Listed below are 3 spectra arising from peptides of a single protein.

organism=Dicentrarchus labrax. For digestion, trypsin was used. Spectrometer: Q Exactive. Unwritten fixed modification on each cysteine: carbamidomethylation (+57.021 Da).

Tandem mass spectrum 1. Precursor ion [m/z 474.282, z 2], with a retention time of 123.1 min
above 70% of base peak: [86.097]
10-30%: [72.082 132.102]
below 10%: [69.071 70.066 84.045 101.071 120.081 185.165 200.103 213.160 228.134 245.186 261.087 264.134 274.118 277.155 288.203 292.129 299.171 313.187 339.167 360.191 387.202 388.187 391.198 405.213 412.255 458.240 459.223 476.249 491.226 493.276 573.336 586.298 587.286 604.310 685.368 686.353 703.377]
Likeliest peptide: QYIAQVLL [very high]
Identified fragments: {"72.08": "imm V", "84.05": "imm Q-NH3", "86.10": "imm L/I", "101.07": "a1+", "132.10": "y1+", "185.17": "int(VL-CO)", "200.10": "int(AQ)", "213.16": "int(VL)", "228.13": "int(QV)", "245.19": "y2+", "264.13": "a2+", "274.12": "b2-H2O+", "277.16": "int(YI)", "292.13": "b2+", "299.17": "int(AQV)", "313.19": "int(IAQ)", "387.20": "b3-H2O+", "388.19": "b3-NH3+", "405.21": "b3+", "412.26": "int(IAQV)", "458.24": "b4-H2O+", "459.22": "b4-NH3+", "476.25": "b4+", "586.30": "b5-H2O+", "587.29": "b5-NH3+", "604.31": "b5+", "685.37": "b6-H2O+", "686.35": "b6-NH3+", "703.38": "b6+"}

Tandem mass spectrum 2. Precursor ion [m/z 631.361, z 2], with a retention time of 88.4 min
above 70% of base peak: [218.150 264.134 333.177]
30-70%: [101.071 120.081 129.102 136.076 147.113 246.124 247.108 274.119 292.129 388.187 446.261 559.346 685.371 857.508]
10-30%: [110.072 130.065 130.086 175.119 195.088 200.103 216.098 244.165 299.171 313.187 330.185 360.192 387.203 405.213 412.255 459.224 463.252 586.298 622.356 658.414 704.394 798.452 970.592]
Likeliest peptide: QYIAQVLLN[Deamidated]AK [very high]
Identified fragments: {"101.07": "a1+", "129.10": "y1-H2O+", "130.09": "y1-NH3+", "136.08": "imm Y", "147.11": "y1+", "200.10": "int(AQ)", "218.15": "y2+", "264.13": "a2+", "274.12": "b2-H2O+", "292.13": "b2+", "299.17": "int(AQV)", "313.19": "int(IAQ)", "333.18": "y3+", "387.20": "b3-H2O+", "388.19": "b3-NH3+", "405.21": "b3+", "412.26": "int(IAQV)", "446.26": "y4+", "459.22": "b4-NH3+", "559.35": "y5+", "586.30": "b5-H2O+", "622.36": "p-H2O++", "658.41": "y6+", "685.37": "b6-H2O+", "798.45": "b7-H2O+", "857.51": "y8+", "970.59": "y9+"}

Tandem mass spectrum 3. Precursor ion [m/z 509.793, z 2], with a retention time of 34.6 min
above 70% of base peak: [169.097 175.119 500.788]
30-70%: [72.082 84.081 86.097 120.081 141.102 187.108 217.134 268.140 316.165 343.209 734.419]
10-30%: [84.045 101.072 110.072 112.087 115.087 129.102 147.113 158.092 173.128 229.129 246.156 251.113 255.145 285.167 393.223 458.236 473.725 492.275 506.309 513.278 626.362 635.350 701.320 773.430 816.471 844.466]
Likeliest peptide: QRVELFAR [very high]
Identified fragments: {"72.08": "imm V", "84.05": "imm E-H2O", "86.10": "imm L/I", "101.07": "a1+", "112.09": "imm R-NH3", "120.08": "imm F", "158.09": "y1-NH3+", "175.12": "y1+", "229.13": "y2-NH3+", "246.16": "y2+", "268.14": "b2-NH3+", "285.17": "b2+", "393.22": "y3+", "500.79": "p-H2O++", "506.31": "y4+", "513.28": "b4+", "626.36": "b5+", "635.35": "y5+", "734.42": "y6+", "773.43": "b6+", "816.47": "a7+", "844.47": "b7+"}

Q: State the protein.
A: glycine hydroxymethyltransferase (LOC127377667, A0A8C4H5R4).

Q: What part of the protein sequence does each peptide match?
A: QYIAQVLL (378-385), QYIAQVLLNAK (378-388), QRVELFAR (516-523).

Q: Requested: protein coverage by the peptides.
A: The coverage comes to 19 of 533 residues, or 4%.